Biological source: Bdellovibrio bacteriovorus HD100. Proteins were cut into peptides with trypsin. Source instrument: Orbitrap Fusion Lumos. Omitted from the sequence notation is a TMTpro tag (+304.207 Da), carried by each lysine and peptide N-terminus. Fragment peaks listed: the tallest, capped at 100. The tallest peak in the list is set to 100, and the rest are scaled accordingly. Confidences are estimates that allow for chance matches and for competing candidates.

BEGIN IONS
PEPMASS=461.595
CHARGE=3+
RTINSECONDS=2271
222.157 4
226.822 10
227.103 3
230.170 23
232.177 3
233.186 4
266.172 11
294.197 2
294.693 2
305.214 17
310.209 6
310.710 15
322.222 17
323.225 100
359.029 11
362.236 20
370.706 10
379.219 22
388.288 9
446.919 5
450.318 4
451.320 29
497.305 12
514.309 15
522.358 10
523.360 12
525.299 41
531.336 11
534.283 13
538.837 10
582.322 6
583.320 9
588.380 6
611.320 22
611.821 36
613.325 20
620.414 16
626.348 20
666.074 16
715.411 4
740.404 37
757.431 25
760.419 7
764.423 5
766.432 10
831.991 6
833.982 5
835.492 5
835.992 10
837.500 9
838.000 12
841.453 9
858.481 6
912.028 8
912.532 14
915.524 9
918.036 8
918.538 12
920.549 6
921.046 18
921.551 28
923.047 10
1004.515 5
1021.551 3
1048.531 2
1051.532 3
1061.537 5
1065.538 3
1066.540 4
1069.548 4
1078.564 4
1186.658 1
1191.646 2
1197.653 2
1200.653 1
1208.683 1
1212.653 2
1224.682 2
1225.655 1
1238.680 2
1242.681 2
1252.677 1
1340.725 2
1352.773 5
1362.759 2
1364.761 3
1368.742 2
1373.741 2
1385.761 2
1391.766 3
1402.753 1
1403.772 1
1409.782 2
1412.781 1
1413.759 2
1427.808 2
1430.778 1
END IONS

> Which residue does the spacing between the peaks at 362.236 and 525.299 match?
The two peaks differ by 163.063; this matches tyrosine (Y), residue mass 163.063.

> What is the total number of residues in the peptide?
The peptide has 9 residues.

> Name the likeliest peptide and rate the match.
1) GYTPESIRR (confidence 98%)

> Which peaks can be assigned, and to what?
525.30 [b2], 740.40 [y6-NH3], 757.43 [y6], 379.22 [y6^2], 626.35 [b3], 362.24 [b1], 305.21 [cleaved tag], 514.31 [y4-NH3], 497.31 [a2], 266.17 [y4^2], 531.34 [y4], 370.71 [y6-NH3^2], 583.32 [PESIR internal], 841.45 [y7-NH3], 858.48 [y7], 1004.52 [y8-NH3], 1021.55 [y8]

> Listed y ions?
y4, y6, y7 and y8.